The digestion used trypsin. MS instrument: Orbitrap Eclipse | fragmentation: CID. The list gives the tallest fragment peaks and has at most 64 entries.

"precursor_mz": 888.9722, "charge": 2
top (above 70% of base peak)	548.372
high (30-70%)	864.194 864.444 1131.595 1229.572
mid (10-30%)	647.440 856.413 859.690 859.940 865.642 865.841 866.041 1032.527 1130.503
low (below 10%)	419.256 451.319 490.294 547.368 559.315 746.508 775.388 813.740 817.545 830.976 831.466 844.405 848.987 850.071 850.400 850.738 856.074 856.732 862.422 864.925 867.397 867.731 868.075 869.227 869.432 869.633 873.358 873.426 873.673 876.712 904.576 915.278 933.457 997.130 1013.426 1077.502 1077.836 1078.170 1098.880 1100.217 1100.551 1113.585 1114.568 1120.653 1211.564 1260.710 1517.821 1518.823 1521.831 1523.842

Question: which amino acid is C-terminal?
Lysine, written K.

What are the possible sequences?
* (+304.21)-NAS(+79.97)SESAVVPK(+304.21) (confidence 98%)

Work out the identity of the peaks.
y2 (548.37), b9-H3PO4 (1131.60), b9 (1229.57), b8-H3PO4 (1032.53), y3 (647.44), b8 (1130.50), y1 (451.32), b7-H3PO4 (933.46), y8 (1120.65), b3-H3PO4 (559.32), y4 (746.51), b5-H3PO4 (775.39), y6 (904.58), b7-H2O (1013.43), b9-H2O (1211.56), b6-H3PO4 (862.42), b1 (419.26), y5 (817.55), b2 (490.29), b5 (873.36), y10-H3PO4 (1260.71)

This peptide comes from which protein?
Vacuolar protein sorting 13D (Vps13d, B1ART2), residues 2433 to 2443.

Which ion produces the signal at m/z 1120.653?
m/z: 1120.653 | Ion: y8 | Description: the last 8 residues (SESAVVPK), charge 1+

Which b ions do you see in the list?
b1, b2, b5, b8 and b9.